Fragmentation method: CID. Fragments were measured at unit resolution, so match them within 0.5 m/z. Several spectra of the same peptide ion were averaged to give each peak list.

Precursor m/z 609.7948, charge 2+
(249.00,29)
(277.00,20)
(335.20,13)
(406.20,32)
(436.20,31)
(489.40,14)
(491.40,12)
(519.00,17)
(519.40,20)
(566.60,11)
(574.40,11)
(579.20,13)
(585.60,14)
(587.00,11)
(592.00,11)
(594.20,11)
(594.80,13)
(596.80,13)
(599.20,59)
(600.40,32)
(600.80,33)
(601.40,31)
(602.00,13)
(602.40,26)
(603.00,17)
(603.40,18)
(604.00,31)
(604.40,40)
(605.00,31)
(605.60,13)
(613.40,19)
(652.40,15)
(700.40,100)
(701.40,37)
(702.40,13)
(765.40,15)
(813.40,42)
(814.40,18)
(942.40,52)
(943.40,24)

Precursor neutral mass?
Take the m/z, subtract 1.00728, multiply what remains by 2, and you get 1217.575 Da.

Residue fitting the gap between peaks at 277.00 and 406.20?
A residue mass of 129.04, that of glutamate (E), matches the observed gap of 129.20.

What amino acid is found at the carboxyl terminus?
Residue: arginine (R).

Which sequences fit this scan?
YLEITYTC[Carbamidomethyl]R
Reliability: almost certain, 99%

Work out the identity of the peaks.
249.00: a2; 277.00: b2; 335.20: y2; 406.20: b3; 436.20: y3; 519.40: b4; 599.20: y4; 600.80: parent-H2O++; 700.40: y5; 701.40: y5 M+1; 765.40: b6-H2O; 813.40: y6; 814.40: y6 M+1; 942.40: y7; 943.40: y7 M+1

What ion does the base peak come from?
The ion observed at m/z 700.40 is y5. It represents the last 5 residues (TYTCR), charge 1+.